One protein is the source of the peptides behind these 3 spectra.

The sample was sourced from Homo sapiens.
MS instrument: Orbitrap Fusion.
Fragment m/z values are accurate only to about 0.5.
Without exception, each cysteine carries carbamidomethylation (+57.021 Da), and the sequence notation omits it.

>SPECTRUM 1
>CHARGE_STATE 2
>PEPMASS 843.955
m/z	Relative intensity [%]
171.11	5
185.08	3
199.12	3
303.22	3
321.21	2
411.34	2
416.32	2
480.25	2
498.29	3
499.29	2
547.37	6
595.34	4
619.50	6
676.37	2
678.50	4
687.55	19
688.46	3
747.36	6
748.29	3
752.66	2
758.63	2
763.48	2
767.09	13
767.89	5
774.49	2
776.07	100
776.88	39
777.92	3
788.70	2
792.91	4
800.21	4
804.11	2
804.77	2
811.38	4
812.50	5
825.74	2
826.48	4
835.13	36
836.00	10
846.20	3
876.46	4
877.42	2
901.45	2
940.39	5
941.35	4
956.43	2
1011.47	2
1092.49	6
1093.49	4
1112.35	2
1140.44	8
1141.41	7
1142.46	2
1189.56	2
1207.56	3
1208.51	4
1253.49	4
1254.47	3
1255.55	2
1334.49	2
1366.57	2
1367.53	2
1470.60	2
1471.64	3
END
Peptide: VVDR[+10.0083]DSEEAEIIR[+10.0083]K[+8.0142]
Estimated probability: 0.99
Fragment annotation:
y2+ +R[+10.0083]K[+8.0142]: 321.21
y4+ +II: 547.37
y5+ +E: 676.37
y6+ +A: 747.36
y7+ +E: 876.46
y9+ +SE: 1092.49
y10+ +D: 1207.56
y11++ +R[+10.0083]: 687.55
b2+ +VV: 199.12
b4+ +DR[+10.0083]: 480.25
b5+ +D: 595.34
b7+ +SE: 811.38
b8+ +E: 940.39
b9+ +A: 1011.47
b10+ +E: 1140.44
b11+ +I: 1253.49
b12+ +I: 1366.57
b13++ +R[+10.0083]: 767.09
y2-H2O+: 303.22
y10-H2O+: 1189.56
y12-NH3+: 1471.64
a2+: 171.11
p-H2O++: 835.13
y6+ isotope: 748.29
y7+ isotope: 877.42
b8+ isotope: 941.35
y9+ isotope: 1093.49
b10+ isotope: 1141.41
b11+ isotope: 1254.47

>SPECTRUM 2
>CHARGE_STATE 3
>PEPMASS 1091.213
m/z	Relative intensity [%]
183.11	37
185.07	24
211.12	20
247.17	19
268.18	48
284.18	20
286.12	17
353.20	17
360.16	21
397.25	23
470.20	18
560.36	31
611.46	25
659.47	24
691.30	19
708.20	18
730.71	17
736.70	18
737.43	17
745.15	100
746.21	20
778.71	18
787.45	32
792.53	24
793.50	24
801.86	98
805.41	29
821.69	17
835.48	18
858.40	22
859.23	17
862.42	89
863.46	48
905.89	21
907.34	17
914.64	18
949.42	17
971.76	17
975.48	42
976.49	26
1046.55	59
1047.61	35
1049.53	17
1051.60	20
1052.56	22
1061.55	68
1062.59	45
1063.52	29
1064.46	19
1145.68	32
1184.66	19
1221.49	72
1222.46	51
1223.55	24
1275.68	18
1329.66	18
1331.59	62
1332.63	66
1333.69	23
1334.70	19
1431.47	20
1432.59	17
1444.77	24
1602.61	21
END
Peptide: SANYCHTSQGDPIGLILLGEVALGNMYELK[+8.0142]
Estimated probability: 0.99
Fragment annotation:
y2+ +LK[+8.0142]: 268.18
y3+ +E: 397.25
y4+ +Y: 560.36
y5+ +M: 691.30
y6+ +N: 805.41
y7+ +G: 862.42
y8+ +L: 975.48
y9+ +A: 1046.55
y10+ +V: 1145.68
y12+ +GE: 1331.59
y13+ +L: 1444.77
b9+: 1049.53
b11+ +GD: 1221.49
b11++: 611.46
b13+ +PI: 1431.47
b14++ +G: 745.15
b17++ +LIL: 914.64
b15-H2O++: 792.53
b17-NH3++ or b17-H2O++: 905.89
y7+ isotope: 863.46
y8+ isotope: 976.49
y9+ isotope: 1047.61
b11+ isotope: 1222.46
b13+ isotope: 1432.59

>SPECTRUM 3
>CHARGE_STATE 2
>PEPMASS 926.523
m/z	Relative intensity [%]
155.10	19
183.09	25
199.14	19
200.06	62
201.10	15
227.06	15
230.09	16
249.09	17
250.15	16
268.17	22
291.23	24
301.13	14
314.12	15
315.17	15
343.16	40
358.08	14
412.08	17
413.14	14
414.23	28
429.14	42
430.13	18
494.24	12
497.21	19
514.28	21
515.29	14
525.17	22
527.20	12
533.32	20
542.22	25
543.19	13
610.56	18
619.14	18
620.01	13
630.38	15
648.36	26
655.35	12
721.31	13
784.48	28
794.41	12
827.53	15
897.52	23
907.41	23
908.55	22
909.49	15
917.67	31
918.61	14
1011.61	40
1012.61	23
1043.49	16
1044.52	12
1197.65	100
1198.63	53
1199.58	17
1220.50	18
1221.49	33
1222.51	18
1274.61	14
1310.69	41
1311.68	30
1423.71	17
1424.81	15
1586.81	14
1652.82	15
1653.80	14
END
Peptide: AQNDLIWNIK[+8.0142]DELK[+8.0142]K[+8.0142]
Estimated probability: 0.99
Fragment annotation:
y1+ +K[+8.0142]: 155.10
y2+ +K[+8.0142]: 291.23
y4+ +EL: 533.32
y5+ +D: 648.36
y6+ +K[+8.0142]: 784.48
y7+ +I: 897.52
y8+ +N: 1011.61
y9+ +W: 1197.65
y10+ +I: 1310.69
y11+ +L: 1423.71
y13+ +ND: 1652.82
b2+ +AQ: 200.06
b3+ +N: 314.12
b4+ +D: 429.14
b5+ +L: 542.22
b6+ +I: 655.35
y5-H2O+: 630.38
b2-NH3+: 183.09
b4-NH3+: 412.08
b5-NH3+: 525.17
a5+: 514.28
p-H2O++: 917.67
y8+ isotope: 1012.61
y9+ isotope: 1198.63
y10+ isotope: 1311.68
y11+ isotope: 1424.81
y13+ isotope: 1653.80

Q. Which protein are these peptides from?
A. Poly [ADP-ribose] polymerase 1 (PARP1, P09874).

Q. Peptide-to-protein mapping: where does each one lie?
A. AQNDLIWNIKDELKK (240-254), VVDRDSEEAEIIRK (803-816), SANYCHTSQGDPIGLILLGEVALGNMYELK (904-933).

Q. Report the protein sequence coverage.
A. Covered: 59 of 1014 residues = 6%.